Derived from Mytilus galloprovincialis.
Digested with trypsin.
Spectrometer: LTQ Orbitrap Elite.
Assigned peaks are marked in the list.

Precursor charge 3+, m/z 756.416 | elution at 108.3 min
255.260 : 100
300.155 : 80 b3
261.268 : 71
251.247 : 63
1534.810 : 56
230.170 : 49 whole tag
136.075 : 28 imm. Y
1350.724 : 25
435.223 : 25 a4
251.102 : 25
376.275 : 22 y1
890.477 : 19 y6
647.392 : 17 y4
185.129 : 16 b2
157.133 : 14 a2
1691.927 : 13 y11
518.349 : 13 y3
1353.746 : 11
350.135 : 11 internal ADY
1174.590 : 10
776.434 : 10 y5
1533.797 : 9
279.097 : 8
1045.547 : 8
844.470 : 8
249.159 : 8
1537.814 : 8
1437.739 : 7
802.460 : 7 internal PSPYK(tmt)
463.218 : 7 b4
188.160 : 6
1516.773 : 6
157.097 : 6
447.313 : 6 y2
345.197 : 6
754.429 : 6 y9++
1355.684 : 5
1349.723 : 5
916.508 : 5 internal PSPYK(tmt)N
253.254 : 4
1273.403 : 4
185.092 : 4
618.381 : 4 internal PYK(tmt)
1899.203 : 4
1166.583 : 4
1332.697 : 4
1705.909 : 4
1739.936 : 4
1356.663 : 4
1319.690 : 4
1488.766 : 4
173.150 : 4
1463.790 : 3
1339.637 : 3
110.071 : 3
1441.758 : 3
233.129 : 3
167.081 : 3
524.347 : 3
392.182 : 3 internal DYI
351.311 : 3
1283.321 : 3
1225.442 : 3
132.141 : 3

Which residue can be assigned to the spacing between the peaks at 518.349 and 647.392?
Measured gap 129.043 versus residue mass 129.043: a match to glutamate (E).

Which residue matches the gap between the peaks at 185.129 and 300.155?
The gap amounts to 115.026; the matching residue is aspartate (D) at residue mass 115.027.

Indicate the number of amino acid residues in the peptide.
16 residues in total.

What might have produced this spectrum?
LADYIPSPYK(tmt)NEEAAK(tmt), 99%

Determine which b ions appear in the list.
b2, b3 and b4.

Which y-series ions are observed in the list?
y1, y2, y3, y4, y5, y6, y9 and y11.

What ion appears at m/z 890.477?
m/z 890.477 is due to y6, that is, the last 6 residues (NEEAAK), charge 1+.

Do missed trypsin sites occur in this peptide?
Count: 1. Location: after K10.